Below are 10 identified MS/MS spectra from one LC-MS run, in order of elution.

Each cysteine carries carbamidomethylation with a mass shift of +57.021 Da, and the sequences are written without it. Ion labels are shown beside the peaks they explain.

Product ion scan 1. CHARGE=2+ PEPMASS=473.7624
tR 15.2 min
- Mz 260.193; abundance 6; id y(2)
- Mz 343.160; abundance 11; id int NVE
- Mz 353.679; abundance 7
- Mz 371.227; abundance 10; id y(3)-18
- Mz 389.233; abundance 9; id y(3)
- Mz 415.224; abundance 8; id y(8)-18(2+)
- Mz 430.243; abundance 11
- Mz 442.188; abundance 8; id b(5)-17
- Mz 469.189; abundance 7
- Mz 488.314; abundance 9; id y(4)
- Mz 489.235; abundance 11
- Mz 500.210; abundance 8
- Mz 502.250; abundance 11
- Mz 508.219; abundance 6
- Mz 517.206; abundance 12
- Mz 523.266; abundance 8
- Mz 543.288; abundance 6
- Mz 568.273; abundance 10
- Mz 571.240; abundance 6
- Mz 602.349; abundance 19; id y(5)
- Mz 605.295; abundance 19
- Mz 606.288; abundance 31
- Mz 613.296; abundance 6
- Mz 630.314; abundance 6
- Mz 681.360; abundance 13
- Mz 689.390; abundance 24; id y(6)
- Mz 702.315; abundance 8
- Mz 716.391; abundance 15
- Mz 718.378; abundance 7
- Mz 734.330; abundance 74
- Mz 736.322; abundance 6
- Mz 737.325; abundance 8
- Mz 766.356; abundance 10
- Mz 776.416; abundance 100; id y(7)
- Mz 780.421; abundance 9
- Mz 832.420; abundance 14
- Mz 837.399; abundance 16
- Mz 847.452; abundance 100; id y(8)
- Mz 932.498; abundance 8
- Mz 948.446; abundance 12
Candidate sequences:
1. VASSNVEIK (near certain)
Modifications: none; Organism: Flavobacterium johnsoniae

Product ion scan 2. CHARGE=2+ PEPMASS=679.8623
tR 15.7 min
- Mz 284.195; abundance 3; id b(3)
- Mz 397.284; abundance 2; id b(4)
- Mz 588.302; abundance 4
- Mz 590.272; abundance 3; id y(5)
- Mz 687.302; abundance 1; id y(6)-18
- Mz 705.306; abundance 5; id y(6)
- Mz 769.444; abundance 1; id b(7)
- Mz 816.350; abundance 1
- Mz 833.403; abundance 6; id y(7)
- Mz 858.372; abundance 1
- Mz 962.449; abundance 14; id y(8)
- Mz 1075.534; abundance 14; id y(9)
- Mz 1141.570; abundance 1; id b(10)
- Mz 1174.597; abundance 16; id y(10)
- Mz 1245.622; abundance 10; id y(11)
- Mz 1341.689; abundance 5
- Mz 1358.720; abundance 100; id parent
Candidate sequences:
1. IAVIEKDNEEAK (near certain)
Modifications: none; Organism: Flavobacterium johnsoniae

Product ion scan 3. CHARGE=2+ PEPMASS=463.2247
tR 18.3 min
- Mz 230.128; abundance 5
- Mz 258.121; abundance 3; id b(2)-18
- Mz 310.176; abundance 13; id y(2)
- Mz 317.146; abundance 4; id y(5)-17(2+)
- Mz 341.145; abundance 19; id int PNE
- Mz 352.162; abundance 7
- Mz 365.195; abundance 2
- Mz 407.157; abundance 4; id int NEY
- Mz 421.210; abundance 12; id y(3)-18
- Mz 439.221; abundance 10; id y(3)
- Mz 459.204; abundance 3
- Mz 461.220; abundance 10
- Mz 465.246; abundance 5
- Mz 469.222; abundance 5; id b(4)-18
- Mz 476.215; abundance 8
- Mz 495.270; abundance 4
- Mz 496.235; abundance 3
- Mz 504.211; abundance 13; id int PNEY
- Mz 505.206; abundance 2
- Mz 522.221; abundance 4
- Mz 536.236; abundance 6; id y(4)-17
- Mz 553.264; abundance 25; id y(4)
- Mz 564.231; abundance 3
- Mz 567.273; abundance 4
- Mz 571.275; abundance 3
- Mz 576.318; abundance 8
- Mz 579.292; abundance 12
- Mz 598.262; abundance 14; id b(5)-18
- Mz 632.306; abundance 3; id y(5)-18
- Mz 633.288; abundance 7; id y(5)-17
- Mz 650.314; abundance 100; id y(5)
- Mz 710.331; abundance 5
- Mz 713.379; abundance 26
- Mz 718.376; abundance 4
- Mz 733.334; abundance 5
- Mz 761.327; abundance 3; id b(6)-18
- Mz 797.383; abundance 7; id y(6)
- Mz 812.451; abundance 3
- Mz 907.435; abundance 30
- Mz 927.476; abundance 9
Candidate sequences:
1. QFPNEYK (near certain)
Modifications: none; Organism: Flavobacterium johnsoniae

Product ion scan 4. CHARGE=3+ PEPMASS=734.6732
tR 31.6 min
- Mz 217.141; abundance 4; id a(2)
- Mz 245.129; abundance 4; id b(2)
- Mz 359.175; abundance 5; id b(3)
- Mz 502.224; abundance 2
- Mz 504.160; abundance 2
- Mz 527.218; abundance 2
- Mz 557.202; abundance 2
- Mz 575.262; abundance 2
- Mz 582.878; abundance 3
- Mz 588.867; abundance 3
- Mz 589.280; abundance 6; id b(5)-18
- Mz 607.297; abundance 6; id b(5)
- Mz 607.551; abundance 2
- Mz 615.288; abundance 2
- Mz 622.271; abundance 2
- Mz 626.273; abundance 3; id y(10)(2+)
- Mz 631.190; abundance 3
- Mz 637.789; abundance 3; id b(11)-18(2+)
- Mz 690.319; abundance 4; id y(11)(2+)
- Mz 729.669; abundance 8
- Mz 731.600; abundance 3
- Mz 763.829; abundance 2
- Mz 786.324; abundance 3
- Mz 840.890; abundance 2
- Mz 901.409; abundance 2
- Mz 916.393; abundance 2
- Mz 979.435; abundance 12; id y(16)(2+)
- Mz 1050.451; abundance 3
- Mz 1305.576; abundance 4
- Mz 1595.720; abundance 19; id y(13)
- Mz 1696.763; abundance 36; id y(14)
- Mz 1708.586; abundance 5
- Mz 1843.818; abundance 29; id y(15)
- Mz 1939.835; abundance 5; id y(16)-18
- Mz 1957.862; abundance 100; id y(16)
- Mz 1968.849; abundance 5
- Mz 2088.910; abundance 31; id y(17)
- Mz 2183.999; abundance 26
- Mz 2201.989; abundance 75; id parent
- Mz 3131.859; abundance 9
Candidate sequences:
1. IMNFTTDKPDEDDYQIEK (very likely)
Modifications: none

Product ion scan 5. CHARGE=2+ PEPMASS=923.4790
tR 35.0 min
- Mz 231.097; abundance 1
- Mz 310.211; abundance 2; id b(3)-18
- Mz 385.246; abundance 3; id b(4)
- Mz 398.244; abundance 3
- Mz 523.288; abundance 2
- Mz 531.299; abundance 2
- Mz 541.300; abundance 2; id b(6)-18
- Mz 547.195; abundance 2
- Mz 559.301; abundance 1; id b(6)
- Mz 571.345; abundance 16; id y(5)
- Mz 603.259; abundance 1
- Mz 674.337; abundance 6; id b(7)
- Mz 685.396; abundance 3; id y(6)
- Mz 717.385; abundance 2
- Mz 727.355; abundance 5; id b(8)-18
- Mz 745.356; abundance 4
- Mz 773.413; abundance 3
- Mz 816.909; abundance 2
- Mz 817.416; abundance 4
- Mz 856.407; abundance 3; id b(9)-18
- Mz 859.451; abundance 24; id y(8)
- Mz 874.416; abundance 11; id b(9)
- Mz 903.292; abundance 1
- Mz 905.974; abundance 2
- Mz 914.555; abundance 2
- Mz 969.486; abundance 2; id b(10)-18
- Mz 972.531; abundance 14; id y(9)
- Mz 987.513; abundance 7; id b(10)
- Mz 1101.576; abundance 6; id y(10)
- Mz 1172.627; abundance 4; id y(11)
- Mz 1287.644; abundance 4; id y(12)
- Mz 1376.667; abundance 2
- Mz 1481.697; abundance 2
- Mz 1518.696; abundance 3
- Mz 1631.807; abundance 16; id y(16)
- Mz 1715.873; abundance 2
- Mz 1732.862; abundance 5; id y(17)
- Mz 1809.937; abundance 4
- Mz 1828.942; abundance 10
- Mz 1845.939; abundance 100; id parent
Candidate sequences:
1. ITLGSSDAEISSNPDVIK (near certain)
Modifications: none; Organism: Flavobacterium johnsoniae

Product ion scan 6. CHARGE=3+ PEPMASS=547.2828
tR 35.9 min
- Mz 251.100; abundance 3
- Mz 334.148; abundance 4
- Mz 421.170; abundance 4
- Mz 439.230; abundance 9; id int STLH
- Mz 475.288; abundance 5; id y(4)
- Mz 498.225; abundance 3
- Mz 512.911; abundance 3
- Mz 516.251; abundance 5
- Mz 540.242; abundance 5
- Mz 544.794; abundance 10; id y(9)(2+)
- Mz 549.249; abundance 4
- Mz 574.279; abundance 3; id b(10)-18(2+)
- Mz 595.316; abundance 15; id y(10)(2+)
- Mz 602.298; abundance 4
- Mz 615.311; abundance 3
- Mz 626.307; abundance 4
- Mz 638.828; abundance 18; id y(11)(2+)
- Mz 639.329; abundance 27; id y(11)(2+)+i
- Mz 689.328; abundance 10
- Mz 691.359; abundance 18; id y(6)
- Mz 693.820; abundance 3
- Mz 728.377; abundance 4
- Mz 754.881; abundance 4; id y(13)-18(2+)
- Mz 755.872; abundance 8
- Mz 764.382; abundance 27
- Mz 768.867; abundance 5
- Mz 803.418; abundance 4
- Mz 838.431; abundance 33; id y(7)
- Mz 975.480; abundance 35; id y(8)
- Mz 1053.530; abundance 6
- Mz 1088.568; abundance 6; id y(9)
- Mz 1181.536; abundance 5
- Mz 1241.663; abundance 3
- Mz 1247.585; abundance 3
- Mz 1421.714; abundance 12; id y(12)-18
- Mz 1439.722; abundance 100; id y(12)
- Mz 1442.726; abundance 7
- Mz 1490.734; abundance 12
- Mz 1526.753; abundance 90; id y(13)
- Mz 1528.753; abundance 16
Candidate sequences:
1. LSYSTLHFTDNLTK (near certain)
Modifications: none; Organism: Flavobacterium johnsoniae

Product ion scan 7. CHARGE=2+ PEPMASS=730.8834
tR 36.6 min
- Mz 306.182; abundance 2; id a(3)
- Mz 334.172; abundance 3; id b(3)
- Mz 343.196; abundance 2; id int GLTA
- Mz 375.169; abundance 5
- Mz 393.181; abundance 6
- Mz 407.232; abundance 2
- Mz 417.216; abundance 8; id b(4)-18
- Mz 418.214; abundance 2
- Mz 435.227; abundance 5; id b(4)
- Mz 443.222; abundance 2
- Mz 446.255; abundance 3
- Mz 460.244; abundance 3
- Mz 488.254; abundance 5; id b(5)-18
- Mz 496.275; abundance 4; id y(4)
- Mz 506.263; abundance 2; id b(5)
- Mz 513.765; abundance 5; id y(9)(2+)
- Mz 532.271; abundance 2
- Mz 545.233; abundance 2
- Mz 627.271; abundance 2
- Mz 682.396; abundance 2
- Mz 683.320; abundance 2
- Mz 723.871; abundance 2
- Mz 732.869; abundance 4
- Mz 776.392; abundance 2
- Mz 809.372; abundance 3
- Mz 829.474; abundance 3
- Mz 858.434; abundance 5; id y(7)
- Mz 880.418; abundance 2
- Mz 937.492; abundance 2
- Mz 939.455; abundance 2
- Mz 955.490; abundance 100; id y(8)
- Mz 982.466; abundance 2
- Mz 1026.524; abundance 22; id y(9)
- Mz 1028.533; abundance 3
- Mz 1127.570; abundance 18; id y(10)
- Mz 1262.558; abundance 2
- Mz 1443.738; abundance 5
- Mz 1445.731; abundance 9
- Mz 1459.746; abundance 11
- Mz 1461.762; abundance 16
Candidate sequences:
1. YGLTAPQSFSYVK (very likely)
Modifications: none; Organism: Flavobacterium johnsoniae

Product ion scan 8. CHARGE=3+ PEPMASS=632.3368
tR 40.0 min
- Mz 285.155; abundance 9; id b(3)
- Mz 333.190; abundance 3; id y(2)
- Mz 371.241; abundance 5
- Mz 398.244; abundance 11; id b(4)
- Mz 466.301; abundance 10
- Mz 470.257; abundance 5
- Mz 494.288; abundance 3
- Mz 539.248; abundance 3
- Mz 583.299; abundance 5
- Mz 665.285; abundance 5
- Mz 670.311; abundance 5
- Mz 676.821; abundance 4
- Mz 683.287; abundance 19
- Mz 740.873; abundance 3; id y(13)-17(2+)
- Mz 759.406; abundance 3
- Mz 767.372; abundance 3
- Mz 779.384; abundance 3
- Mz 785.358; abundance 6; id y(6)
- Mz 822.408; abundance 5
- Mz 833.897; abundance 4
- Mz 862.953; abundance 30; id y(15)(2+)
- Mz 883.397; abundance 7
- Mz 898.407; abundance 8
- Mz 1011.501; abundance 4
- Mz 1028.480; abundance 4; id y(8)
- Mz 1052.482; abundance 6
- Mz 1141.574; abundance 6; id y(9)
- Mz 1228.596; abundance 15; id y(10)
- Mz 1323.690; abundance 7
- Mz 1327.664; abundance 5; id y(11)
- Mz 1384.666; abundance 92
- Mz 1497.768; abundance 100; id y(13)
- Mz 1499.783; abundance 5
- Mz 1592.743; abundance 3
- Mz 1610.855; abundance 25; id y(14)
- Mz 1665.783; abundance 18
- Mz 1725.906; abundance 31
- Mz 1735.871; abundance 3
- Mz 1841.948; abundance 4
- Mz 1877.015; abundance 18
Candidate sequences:
1. GLNIIGVSLDKDAEHWK (near certain)
Modifications: none; Organism: Flavobacterium johnsoniae
Apparently also in the isolation window: DLSLNHSMISLGSCTMK, charge 3, m/z 631.97; its peaks: 683.287 (y(6)); 767.372 (b(7)); 883.397 (y(8)); 898.407 (b(8)); 1665.783 (y(15))

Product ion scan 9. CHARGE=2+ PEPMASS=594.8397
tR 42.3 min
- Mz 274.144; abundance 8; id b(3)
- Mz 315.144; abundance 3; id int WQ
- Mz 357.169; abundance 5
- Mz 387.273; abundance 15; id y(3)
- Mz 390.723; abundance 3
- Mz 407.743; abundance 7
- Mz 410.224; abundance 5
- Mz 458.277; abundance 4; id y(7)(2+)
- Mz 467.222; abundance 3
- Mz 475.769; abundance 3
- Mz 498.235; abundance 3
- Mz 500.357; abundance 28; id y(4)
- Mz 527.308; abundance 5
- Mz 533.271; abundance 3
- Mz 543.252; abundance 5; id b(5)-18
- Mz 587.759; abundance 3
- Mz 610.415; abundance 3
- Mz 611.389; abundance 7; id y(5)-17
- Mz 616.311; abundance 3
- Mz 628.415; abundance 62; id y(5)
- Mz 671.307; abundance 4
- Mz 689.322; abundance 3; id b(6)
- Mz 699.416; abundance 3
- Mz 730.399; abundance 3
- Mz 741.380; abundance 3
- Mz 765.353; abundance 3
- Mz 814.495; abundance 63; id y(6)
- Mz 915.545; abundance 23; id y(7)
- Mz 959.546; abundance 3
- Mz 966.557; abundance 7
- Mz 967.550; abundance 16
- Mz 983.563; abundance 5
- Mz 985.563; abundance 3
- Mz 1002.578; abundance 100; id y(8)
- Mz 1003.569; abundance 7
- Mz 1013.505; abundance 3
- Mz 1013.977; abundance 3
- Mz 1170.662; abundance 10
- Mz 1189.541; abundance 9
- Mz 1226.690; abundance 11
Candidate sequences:
1. SVSTWQIVLR (near certain)
Modifications: none

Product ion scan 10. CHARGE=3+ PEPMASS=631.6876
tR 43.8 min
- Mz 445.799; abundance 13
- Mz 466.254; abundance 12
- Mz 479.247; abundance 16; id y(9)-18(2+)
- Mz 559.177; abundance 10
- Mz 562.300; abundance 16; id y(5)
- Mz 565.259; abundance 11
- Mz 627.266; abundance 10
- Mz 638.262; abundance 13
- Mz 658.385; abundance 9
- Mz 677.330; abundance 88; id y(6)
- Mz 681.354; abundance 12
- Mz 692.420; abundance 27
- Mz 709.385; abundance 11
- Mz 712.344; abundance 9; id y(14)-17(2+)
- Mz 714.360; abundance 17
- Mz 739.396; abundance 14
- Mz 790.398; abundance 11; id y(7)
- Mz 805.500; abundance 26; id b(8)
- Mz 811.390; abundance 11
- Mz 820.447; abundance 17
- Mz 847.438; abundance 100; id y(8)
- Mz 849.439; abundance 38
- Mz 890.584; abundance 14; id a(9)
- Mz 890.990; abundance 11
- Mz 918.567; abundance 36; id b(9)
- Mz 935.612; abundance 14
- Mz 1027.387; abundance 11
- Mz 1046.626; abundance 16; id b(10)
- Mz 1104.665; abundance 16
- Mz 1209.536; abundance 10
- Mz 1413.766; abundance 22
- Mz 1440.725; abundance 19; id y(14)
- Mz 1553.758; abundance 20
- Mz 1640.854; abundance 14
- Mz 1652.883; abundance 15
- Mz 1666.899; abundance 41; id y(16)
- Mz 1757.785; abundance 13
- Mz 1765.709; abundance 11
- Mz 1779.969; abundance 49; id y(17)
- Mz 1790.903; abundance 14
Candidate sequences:
1. ILLIHTGGLQGIDGMNIK (very likely)
Modifications: none; Organism: Flavobacterium johnsoniae

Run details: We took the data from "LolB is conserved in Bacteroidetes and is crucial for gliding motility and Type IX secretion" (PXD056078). The specimen is from Flavobacterium johnsoniae. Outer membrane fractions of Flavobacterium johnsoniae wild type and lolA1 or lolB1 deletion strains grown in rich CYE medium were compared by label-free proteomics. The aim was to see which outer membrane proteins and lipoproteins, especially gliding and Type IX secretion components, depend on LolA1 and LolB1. Protein digestion was performed with trypsin. Spectra from timsTOF Pro.